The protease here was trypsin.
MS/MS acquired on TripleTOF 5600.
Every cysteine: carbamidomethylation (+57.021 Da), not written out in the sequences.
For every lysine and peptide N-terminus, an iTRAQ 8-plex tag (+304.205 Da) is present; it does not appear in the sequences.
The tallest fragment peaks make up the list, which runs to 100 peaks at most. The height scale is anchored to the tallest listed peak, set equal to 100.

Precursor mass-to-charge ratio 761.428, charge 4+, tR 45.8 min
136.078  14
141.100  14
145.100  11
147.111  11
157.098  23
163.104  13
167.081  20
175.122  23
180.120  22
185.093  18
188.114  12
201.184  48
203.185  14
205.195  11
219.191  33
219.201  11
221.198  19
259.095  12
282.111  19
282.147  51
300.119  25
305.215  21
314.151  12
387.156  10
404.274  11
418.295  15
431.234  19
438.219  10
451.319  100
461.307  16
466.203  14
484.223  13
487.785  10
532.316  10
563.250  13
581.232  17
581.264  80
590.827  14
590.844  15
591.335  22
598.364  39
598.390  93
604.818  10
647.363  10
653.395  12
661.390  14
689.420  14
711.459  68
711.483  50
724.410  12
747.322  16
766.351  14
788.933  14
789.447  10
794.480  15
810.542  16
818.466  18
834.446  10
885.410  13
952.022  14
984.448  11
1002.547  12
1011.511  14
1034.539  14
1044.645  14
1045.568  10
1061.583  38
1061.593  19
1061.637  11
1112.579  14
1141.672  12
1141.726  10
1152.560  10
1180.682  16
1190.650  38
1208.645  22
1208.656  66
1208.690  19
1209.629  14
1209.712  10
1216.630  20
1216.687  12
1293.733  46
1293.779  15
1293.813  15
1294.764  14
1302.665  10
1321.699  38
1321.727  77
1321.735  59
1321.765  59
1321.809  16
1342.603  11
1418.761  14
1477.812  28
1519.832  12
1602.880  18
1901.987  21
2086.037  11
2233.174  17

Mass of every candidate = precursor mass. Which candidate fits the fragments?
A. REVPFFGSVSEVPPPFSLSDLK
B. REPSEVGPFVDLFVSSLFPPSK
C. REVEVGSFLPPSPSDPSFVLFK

Chosen: C (REVEVGSFLPPSPSDPSFVLFK). Ion types: b and y; matched: 3 for A, 3 for B and 17 for C.

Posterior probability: 0.99
Marked peaks: 451.32 y(1), 598.39 y(2), 711.46 y(3), 1208.66 b(8), 1321.74 b(9), 282.15 internal PPS, 1190.65 b(8)-H2O, 300.12 internal PSD, 305.22 intact tag, 1901.99 b(15), 282.11 internal PSD-H2O, 1061.59 b(7), 1602.88 b(12), 818.47 b(4), 2233.17 b(18), 810.54 y(4), 461.31 b(1), 1044.65 y(6), 1034.54 b(17)-H2O^2+, 689.42 b(3), 1141.67 y(7), 2086.04 b(17), 487.79 b(6)^2+